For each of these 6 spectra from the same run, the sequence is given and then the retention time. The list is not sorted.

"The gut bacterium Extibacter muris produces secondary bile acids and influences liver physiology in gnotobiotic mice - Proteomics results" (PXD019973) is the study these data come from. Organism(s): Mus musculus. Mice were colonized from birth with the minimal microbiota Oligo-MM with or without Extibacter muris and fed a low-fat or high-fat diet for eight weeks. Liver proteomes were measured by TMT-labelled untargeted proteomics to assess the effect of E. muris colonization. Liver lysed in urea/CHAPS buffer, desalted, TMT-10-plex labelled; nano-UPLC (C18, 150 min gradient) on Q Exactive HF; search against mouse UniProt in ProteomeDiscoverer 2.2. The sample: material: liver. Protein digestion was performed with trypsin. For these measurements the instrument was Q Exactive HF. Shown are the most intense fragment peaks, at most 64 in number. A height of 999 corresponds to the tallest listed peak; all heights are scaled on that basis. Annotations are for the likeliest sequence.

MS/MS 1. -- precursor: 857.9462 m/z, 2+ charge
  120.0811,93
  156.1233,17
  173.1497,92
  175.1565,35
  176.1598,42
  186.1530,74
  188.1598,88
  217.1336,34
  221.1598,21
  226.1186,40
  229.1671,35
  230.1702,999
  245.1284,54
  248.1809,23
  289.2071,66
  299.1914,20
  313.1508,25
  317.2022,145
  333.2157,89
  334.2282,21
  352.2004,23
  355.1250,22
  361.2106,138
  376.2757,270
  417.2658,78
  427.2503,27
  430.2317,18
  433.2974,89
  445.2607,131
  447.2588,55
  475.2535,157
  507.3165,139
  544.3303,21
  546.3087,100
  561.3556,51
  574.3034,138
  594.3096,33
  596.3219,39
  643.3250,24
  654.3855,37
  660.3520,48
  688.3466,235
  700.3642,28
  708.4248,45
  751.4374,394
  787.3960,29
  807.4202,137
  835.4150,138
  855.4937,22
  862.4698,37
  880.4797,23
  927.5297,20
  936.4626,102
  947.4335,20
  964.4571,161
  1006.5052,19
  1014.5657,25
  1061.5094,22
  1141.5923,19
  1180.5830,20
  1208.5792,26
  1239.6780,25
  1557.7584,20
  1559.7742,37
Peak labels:
120.0811,Imm-F
217.1336,int. PF-CO
230.1702,cleaved tag
245.1284,int. PF
289.2071,a1
317.2022,b1
376.2757,y1
417.2658,a2
427.2503,b2-H2O
445.2607,b2
507.3165,y2
546.3087,a3
574.3034,b3
654.3855,y3
660.3520,a4
688.3466,b4
751.4374,y4
807.4202,a5
835.4150,b5
862.4698,y5-H2O
880.4797,y5
936.4626,a6
947.4335,b6-NH3
964.4571,b6
1061.5094,b7
1141.5923,y7
1180.5830,a8
1208.5792,b8
Proposed sequence: [TMT6plex]-SQENFEPFMK[TMT6plex]
Posterior probability: 0.99
Competing matches: none close
Elution time: 72.4 minutes

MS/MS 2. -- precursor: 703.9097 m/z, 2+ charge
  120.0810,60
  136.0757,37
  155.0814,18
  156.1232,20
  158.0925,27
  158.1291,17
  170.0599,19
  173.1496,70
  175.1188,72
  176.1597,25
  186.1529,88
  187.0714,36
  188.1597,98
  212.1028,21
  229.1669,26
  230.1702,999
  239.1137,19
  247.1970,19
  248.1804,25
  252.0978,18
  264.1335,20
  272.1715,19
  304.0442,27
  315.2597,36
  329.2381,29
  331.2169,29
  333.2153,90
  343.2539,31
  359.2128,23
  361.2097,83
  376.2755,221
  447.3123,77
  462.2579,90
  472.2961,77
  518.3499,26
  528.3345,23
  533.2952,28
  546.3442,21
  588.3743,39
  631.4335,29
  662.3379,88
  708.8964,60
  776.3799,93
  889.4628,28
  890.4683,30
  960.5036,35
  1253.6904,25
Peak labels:
230.1702,cleaved tag
333.2153,a1
361.2097,b1
376.2755,y1
447.3123,y2
462.2579,b2
518.3499,y3
533.2952,b3
631.4335,y4
662.3379,b4
776.3799,b5
889.4628,b6
890.4683,b6 M+1
960.5036,b7
Proposed sequence: [TMT6plex]-MTAENLAAK[TMT6plex]
Posterior probability: 0.99
Competing matches: none close
Elution time: 54.4 minutes

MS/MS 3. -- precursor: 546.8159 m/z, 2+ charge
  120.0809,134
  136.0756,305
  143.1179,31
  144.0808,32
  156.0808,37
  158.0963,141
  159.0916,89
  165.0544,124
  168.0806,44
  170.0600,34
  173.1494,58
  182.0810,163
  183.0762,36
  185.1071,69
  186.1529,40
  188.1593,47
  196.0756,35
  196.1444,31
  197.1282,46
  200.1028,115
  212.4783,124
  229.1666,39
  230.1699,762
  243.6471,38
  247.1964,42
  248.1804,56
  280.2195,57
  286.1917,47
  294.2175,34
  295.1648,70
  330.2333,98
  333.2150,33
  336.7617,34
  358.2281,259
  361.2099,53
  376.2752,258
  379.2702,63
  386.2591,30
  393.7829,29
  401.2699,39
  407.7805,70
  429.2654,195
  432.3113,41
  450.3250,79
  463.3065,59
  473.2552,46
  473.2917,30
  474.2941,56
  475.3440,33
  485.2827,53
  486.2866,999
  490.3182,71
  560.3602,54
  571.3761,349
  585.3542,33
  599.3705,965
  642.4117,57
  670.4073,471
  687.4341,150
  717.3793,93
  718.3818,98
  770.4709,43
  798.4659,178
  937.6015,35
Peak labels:
136.0756,Imm-Y
182.0810,y1
200.1028,int. AQ
230.1699,cleaved tag
295.1648,y2
330.2333,a1
358.2281,b1
401.2699,a2
429.2654,b2
486.2866,b3
571.3761,a4
599.3705,b4
642.4117,a5
670.4073,b5
718.3818,y7-NH3
770.4709,a6
798.4659,b6
Proposed sequence: [TMT6plex]-QAGIAQLY
Posterior probability: 0.99
Competing matches: none close
Elution time: 71.6 minutes

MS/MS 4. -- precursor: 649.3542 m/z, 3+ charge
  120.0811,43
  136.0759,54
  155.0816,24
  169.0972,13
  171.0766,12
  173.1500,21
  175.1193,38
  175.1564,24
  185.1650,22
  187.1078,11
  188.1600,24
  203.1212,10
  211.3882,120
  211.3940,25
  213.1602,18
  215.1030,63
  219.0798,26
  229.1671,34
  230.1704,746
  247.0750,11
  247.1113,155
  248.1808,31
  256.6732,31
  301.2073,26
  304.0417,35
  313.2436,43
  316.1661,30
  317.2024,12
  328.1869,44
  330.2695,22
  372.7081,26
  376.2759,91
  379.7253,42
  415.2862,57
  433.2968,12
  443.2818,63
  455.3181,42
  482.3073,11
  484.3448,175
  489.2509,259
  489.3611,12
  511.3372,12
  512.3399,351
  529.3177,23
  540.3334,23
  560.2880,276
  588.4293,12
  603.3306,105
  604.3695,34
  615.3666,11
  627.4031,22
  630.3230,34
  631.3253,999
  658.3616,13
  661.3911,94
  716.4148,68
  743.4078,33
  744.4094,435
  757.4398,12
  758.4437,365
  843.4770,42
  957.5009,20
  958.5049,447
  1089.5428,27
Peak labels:
155.0816,int. PG
185.1650,int. IV-CO
187.1078,int. VD-CO
213.1602,int. IV
215.1030,int. VD
219.0798,int. DM-CO
230.1704,cleaved tag
247.0750,int. DM
247.1113,y2
317.2024,b1
328.1869,int. IVD
379.7253,y5++
415.2862,int. GK[TMT6plex]
455.3181,int. K[TMT6plex]P
489.2509,b3
512.3399,int. PGK[TMT6plex]
560.2880,b4
603.3306,a5
604.3695,y3
631.3253,b5
661.3911,y4
716.4148,a6
744.4094,b6
758.4437,y5
843.4770,b7
958.5049,b8
1089.5428,b9
Proposed sequence: [TMT6plex]-SGDAAIVDMVPGK[TMT6plex]PM
Posterior probability: 0.99
Competing matches: none close
Elution time: 81.9 minutes

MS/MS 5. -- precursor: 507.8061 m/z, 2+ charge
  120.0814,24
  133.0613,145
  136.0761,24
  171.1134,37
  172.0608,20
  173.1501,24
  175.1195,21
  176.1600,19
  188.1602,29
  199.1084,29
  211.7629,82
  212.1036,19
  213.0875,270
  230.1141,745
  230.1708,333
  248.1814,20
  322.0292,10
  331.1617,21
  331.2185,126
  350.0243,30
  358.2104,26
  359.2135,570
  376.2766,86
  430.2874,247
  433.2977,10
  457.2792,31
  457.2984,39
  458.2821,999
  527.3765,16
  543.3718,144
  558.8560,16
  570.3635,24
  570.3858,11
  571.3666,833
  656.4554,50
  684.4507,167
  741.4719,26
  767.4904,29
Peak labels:
133.0613,y1
171.1134,int. TP-CO
199.1084,int. TP
212.1036,y2-H2O
213.0875,y2-NH3
230.1141,y2
230.1708,cleaved tag
331.1617,y3
331.2185,a1
359.2135,b1
430.2874,a2
458.2821,b2
543.3718,a3
571.3666,b3
656.4554,a4
684.4507,b4
767.4904,b5-H2O
Proposed sequence: [TMT6plex]-EVIITPN
Posterior probability: 0.99
Competing matches: none close
Elution time: 64.2 minutes

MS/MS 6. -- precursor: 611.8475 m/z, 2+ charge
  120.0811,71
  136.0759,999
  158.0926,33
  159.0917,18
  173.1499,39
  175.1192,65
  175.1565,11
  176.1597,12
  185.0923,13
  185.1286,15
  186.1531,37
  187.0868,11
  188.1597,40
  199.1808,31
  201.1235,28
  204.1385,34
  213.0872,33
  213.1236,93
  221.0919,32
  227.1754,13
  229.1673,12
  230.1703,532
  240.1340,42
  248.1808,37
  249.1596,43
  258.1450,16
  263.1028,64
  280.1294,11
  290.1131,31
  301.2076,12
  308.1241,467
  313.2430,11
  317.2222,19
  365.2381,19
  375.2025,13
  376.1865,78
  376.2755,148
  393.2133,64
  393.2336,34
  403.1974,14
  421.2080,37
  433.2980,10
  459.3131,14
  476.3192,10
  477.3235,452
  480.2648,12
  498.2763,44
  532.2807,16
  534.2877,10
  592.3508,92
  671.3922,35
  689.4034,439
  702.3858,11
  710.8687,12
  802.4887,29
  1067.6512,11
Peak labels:
136.0759,Imm-Y
185.0923,int. PD-CO
199.1808,int. LL-CO
213.0872,int. PD
221.0919,int. GY
227.1754,int. LL
230.1703,cleaved tag
280.1294,a3
290.1131,b3-H2O
308.1241,b3
376.2755,y1
393.2133,a4
393.2336,y5-NH3++
403.1974,b4-H2O
421.2080,b4
459.3131,y2-H2O
477.3235,y2
534.2877,b5
592.3508,y3
671.3922,y4-H2O
689.4034,y4
802.4887,y5
Proposed sequence: SGYLLPDTK[TMT6plex]
Posterior probability: 0.99
Competing matches: none close
Elution time: 57.1 minutes